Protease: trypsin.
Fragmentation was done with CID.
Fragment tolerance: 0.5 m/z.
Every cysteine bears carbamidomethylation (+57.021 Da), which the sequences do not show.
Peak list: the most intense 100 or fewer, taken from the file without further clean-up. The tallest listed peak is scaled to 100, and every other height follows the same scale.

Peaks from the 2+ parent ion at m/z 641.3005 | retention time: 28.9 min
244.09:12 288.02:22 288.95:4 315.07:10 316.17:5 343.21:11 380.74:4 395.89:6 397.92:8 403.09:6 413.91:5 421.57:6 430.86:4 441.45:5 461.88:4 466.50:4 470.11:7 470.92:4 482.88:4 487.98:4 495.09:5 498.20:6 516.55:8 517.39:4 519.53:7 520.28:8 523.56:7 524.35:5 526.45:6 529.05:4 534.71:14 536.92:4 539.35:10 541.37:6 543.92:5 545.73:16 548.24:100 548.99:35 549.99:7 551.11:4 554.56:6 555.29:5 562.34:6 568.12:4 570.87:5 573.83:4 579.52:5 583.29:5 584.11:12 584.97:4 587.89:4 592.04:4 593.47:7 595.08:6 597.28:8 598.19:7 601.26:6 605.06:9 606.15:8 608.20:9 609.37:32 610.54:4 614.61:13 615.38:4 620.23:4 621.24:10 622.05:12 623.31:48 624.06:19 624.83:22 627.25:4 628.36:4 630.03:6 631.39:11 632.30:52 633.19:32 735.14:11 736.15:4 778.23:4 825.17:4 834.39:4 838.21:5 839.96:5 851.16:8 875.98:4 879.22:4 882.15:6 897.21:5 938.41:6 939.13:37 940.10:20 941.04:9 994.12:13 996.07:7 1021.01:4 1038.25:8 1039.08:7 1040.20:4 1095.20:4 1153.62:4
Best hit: SVGVGM(+15.99)NAM(+15.99)DLR
Assignment confidence: secure
Mods: oxidation on M6 and oxidation on M9; Calculated mass: 1280.5853 Da; Precursor mass error: +0.9 ppm; Intensity explained: 34%; Cleavages seen: 8 of 11; Residues the ladder does not order: S1-V2, A8-M9, L11-R12
Matched peaks: 244.09: b3, 288.02: y2, 315.07: a4, 343.21: b4, 403.09: y3, 529.05: b6-H2O, 548.24: y10++, 621.24: y5, 632.30: precursor-H2O++, 735.14: y6, 736.15: y6 13C, 879.22: b9, 882.15: y7, 939.13: y8, 940.10: y8 13C, 994.12: b10, 1038.25: y9